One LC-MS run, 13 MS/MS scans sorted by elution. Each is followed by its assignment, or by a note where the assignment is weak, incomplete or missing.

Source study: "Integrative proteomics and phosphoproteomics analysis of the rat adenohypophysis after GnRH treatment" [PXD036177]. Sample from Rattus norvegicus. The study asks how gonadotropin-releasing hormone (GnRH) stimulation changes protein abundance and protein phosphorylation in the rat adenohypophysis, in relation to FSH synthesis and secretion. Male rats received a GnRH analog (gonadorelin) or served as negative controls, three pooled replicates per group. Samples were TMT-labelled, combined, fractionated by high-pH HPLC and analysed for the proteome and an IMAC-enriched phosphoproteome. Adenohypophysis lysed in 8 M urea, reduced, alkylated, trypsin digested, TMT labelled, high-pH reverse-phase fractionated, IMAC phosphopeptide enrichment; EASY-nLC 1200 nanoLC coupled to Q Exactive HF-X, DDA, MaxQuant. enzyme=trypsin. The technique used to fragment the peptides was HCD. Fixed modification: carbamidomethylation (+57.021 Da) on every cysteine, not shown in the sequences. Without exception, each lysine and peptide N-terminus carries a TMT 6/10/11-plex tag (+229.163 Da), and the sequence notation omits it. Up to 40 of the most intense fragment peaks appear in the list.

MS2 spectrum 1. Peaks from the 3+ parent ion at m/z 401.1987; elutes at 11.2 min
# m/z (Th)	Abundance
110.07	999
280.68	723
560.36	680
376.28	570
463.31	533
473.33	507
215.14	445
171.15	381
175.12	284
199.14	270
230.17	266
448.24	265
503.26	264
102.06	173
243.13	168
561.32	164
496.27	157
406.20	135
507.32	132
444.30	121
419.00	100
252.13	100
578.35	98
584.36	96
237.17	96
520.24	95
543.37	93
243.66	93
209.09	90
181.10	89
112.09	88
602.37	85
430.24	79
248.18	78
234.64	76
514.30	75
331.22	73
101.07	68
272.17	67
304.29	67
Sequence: HEWEESR, 50%
Fragment ions: 102.06 (imm(E)); 110.07 (imm(H)); 112.09 (imm(R-NH3)); 175.12 (y1); 230.17 (tag ion); 406.20 (b4^2); 496.27 (b2); 520.24 (y4)

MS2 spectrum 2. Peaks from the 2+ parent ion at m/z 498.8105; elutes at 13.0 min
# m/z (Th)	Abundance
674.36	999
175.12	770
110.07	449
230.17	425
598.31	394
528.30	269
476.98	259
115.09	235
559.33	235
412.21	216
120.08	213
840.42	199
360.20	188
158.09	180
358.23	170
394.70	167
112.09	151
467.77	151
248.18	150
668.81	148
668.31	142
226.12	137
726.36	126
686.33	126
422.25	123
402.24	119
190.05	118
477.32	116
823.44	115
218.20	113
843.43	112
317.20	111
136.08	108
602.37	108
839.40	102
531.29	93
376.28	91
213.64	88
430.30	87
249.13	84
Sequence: unassigned

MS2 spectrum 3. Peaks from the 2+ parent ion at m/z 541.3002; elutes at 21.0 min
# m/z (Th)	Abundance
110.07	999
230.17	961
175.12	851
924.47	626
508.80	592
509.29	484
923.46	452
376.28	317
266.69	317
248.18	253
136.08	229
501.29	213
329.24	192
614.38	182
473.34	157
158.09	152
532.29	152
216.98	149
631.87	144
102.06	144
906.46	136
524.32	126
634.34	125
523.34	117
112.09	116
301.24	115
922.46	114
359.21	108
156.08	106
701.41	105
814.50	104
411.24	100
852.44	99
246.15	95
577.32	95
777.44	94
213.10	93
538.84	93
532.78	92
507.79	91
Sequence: no reliable match

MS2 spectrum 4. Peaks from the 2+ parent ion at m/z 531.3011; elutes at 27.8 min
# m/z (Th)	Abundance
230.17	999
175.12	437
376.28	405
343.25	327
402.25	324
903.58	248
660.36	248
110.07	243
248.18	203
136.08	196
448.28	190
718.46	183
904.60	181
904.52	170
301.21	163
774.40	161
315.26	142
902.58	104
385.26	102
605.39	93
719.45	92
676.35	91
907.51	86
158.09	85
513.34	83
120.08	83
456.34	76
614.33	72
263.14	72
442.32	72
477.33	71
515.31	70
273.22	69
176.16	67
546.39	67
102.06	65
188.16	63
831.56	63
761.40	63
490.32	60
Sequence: AFPDNIR, 80%
Fragment ions: 120.08 (imm(F)); 158.09 (y1-NH3); 175.12 (y1); 230.17 (tag ion); 273.22 (a1); 301.21 (b1); 402.25 (y3); 448.28 (b2); 614.33 (y5); 660.36 (b4); 761.40 (y6); 774.40 (b5)

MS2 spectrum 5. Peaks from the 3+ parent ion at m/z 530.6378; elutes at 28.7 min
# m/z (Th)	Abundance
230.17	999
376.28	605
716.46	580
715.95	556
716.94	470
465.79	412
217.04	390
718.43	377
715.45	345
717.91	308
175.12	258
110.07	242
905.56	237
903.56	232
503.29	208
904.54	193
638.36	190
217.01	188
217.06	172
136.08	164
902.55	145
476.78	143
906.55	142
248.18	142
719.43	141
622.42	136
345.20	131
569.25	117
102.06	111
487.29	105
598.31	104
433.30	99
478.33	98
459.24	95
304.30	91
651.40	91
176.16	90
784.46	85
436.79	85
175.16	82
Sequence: unidentified

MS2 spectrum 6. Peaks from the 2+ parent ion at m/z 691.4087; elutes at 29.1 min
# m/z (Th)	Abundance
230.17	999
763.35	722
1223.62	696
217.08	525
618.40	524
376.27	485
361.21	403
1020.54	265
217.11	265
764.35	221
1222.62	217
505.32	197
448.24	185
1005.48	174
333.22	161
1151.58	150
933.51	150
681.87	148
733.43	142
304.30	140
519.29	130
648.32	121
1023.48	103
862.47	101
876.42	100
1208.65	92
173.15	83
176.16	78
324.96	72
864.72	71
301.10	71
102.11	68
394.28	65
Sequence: no peptide assigned
Several fragments fit a peptide of similar m/z: MSAEDIEK [z=2] - 376.27 (y1); 448.24 (b2); 505.32 (y2); 618.40 (y3); 648.32 (b4); 733.43 (y4); 763.35 (b5); 862.47 (y5); 933.51 (y6); 1005.48 (b7); 1020.54 (y7)

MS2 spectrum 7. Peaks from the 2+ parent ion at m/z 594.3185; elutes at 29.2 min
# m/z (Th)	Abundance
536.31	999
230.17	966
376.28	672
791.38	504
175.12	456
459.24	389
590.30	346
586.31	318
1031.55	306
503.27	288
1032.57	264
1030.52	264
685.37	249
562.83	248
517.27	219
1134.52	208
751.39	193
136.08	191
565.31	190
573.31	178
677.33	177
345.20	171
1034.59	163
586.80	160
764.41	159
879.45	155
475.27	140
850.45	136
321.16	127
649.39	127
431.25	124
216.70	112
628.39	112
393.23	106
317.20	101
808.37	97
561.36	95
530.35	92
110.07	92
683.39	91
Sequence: SADFTVYR, 80%
Fragment ions: 136.08 (imm(Y)); 175.12 (y1); 230.17 (tag ion); 317.20 (b1); 321.16 (y2-NH3); 475.27 (a3); 503.27 (b3); 685.37 (y5); 751.39 (b5); 850.45 (b6)

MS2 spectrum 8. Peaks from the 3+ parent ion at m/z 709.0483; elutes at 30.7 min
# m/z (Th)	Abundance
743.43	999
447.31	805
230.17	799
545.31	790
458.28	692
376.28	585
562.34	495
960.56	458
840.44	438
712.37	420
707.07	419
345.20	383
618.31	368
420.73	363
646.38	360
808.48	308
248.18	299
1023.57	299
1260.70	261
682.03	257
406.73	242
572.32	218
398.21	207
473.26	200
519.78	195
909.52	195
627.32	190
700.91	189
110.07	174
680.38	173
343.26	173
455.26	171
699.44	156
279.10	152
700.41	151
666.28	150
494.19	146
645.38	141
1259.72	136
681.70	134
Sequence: unidentified

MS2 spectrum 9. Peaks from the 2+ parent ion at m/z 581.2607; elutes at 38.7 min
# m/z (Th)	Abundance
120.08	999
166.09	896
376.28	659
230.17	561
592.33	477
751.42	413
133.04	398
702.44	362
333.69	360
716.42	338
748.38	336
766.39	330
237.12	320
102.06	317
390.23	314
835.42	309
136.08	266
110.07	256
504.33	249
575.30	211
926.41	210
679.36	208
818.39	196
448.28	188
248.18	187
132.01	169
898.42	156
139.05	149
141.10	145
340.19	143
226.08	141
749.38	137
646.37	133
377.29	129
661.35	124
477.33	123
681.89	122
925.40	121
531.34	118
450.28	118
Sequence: no confident match

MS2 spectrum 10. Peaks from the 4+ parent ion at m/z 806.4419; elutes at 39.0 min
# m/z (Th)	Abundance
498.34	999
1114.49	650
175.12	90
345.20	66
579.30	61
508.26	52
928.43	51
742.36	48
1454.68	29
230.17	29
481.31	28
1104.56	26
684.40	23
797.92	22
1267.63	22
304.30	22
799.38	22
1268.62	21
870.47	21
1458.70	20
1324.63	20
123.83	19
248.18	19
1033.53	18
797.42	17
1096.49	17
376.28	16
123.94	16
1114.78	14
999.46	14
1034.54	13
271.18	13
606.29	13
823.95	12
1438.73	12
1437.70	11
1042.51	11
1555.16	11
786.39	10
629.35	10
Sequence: no reliable match
Several fragments fit a peptide of similar m/z: DYAYGEADPLIR [z=2] - 175.12 (y1); 498.34 (y4); 508.26 (b2); 579.30 (b3); 684.40 (y6); 742.36 (b4); 799.38 (b5); 870.47 (y8); 928.43 (b6); 999.46 (b7); 1033.53 (y9); 1104.56 (y10); 1114.49 (b8); 1267.63 (y11); 1324.63 (b10)

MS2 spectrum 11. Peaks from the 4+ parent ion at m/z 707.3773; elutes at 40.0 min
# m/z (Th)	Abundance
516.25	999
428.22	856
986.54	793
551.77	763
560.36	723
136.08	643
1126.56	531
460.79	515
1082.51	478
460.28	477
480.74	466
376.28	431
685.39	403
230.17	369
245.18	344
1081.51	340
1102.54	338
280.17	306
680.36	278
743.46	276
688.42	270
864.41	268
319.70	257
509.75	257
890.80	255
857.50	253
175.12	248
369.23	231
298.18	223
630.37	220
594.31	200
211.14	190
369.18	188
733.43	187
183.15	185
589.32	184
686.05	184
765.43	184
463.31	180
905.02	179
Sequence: unassigned

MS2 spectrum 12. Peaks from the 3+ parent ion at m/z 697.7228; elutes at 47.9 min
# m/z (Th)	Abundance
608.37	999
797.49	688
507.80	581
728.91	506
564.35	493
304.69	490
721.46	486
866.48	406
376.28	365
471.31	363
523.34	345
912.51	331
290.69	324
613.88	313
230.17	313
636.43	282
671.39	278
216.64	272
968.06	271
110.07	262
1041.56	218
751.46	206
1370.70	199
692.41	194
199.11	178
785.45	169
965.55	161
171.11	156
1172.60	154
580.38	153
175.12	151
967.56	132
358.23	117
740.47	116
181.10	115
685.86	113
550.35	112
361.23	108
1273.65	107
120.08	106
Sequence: IQHLEFSCSEKVR, 30%
Fragment ions: 110.07 (imm(H)); 120.08 (imm(F)); 175.12 (y1); 230.17 (tag ion); 304.69 (b3^2); 361.23 (b4^2); 471.31 (b2); 580.38 (a3); 608.37 (b3); 685.86 (y9^2); 721.46 (b4); 1370.70 (y9)
Likely interfering peptide: KSPNELVDDLFK [z=3] - 376.28 (y1); 523.34 (y2); 636.43 (y3); 751.46 (y4); 866.48 (y5); 965.55 (y6)

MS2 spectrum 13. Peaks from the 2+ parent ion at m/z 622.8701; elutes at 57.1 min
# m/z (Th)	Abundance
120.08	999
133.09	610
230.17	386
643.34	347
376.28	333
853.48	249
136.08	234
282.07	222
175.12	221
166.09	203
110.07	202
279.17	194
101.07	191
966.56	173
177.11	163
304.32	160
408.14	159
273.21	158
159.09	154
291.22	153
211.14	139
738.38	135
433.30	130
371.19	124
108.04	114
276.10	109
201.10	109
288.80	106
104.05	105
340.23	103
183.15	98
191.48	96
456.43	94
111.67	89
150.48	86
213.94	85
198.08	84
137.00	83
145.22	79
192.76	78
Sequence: no confident match